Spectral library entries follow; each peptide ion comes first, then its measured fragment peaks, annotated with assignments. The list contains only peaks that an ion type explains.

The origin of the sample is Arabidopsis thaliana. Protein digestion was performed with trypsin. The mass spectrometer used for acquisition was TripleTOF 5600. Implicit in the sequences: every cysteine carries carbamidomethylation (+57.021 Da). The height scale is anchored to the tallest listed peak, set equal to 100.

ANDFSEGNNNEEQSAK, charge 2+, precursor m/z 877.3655
x=1090.48; abundance=100.0; annotation=y(10) / x=1306.55; abundance=66.7; annotation=y(12) / x=1219.52; abundance=63.0; annotation=y(11) / x=868.86; abundance=49.2; annotation=precursor-NH3++ / x=301.11; abundance=31.7; annotation=b(3) /
x=919.40; abundance=28.0; annotation=y(8) / x=305.18; abundance=23.6; annotation=y(3) / x=562.28; abundance=20.0; annotation=y(5) / x=868.36; abundance=19.3; annotation=precursor-H2O++ / x=1033.46; abundance=18.6; annotation=y(9) /
x=805.36; abundance=17.8; annotation=y(7) / x=664.26; abundance=16.4; annotation=b(6) / x=433.25; abundance=13.7; annotation=y(4) / x=1453.60; abundance=11.5; annotation=y(13) / x=646.25; abundance=11.4; annotation=b(6)-H2O /
x=1288.54; abundance=11.4; annotation=y(12)-H2O / x=691.32; abundance=10.8; annotation=y(6) / x=235.11; abundance=10.7; annotation=int FS / x=949.37; abundance=10.7; annotation=b(9) / x=1289.52; abundance=10.7; annotation=y(12)-NH3 /
x=1607.60; abundance=9.4; annotation=b(15) / x=218.15; abundance=9.3; annotation=y(2) / x=647.23; abundance=8.6; annotation=b(6)-NH3 / x=1202.51; abundance=8.6; annotation=y(11)-NH3 / x=1449.55; abundance=8.6; annotation=b(13) /
x=448.19; abundance=6.4; annotation=b(4) / x=230.08; abundance=6.4; annotation=int ND / x=416.21; abundance=6.4; annotation=y(4)-NH3 / x=704.24; abundance=6.4; annotation=b(7)-NH3 / x=835.33; abundance=6.4; annotation=b(8) /
x=1016.44; abundance=6.4; annotation=y(9)-NH3 / x=1568.64; abundance=6.4; annotation=y(14) / x=1431.52; abundance=6.2; annotation=b(13)-H2O / x=727.30; abundance=5.0; annotation=y(13)++ / x=120.08; abundance=4.3; annotation=immonium F /
x=535.22; abundance=4.3; annotation=b(5) / x=1073.45; abundance=4.3; annotation=y(10)-NH3 / x=1303.51; abundance=4.3; annotation=b(12)-H2O / x=1321.49; abundance=4.3; annotation=b(12)
ID confidence: 99%

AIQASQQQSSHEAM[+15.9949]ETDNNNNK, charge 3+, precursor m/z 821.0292
x=2461.07; abundance=100.0; annotation=precursor / x=2148.87; abundance=24.2; annotation=y(19) / x=2276.94; abundance=19.6; annotation=y(20) / x=313.18; abundance=18.2; annotation=b(3) / x=1138.98; abundance=14.2; annotation=y(20)++ /
x=948.40; abundance=12.8; annotation=y(8) / x=718.31; abundance=11.9; annotation=y(6) / x=819.37; abundance=8.2; annotation=y(7) / x=1039.44; abundance=8.2; annotation=y(18)++ / x=1990.82; abundance=6.8; annotation=y(17) /
x=384.23; abundance=6.4; annotation=b(4) / x=603.28; abundance=5.9; annotation=y(5) / x=757.35; abundance=5.9; annotation=b(14)++ / x=1166.48; abundance=5.5; annotation=y(10) / x=129.10; abundance=5.0; annotation=y(1)-H2O /
x=1066.43; abundance=4.9; annotation=y(19)-NH3++ / x=185.13; abundance=4.1; annotation=b(2) / x=471.26; abundance=3.8; annotation=b(5) / x=147.11; abundance=2.7; annotation=y(1) / x=1166.55; abundance=2.7; annotation=b(11)
ID confidence: 99%